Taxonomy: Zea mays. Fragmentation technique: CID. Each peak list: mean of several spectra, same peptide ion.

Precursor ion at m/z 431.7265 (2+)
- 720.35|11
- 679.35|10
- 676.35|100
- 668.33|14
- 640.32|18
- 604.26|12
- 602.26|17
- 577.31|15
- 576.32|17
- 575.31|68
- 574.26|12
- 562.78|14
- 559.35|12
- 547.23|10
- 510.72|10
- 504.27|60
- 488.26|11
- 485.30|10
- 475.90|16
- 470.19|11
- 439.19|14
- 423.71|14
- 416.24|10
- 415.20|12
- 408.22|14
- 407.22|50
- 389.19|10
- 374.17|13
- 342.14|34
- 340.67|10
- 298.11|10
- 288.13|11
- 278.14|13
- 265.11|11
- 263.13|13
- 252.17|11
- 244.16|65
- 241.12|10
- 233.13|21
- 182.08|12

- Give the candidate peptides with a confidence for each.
  WTAPYPK, probability 99%

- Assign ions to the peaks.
  y6: 676.35
y5: 575.31
y2: 244.16
y4: 504.27
y3: 407.22
y5 M+1: 576.32
b2: 288.13